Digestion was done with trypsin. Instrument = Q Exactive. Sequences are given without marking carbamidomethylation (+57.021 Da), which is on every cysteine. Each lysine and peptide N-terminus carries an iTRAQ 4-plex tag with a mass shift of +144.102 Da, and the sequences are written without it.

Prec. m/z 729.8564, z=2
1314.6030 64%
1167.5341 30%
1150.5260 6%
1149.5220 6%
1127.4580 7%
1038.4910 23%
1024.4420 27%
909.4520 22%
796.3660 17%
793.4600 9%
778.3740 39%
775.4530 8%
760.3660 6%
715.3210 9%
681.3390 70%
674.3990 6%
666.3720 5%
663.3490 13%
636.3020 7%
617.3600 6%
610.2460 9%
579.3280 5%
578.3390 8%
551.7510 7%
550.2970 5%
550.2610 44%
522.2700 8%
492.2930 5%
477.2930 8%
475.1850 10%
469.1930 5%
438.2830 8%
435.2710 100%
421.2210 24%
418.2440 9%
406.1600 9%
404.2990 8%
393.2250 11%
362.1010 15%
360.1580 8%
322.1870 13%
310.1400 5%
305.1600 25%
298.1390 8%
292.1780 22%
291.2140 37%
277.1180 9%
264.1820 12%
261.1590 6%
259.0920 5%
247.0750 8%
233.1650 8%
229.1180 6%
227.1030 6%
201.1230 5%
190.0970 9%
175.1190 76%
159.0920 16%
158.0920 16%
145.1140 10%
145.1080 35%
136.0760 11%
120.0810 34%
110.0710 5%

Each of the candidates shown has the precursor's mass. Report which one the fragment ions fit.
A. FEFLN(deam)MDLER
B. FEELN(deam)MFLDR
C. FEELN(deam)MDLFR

It's C: FEELN(deam)MDLFR. A count of matched b and y ions gives 5 for A, 12 for B and 15 for C.

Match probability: 0.99
Labelled peaks:
120.0810,immonium F
145.1080,cleaved tag
158.0920,y1-NH3
175.1190,y1
201.1230,int(LN(deam)-CO)
229.1180,int(LN(deam))
233.1650,int(LF-CO)
247.0750,int(N(deam)M)
259.0920,int(EE)
261.1590,int(LF)
264.1820,a1
292.1780,b1
305.1600,y2-NH3
322.1870,y2
360.1580,int(LN(deam)M)
362.1010,int(N(deam)MD)
393.2250,a2
418.2440,y3-NH3
421.2210,b2
435.2710,y3
475.1850,int(LN(deam)MD)
522.2700,a3
550.2610,b3
550.2970,y4
663.3490,b4
681.3390,y5
760.3660,b5-H2O
778.3740,b5
796.3660,y6
909.4520,y7
1024.4420,b7
1038.4910,y8
1149.5220,y9-H2O
1150.5260,y9-H2O iso1
1167.5341,y9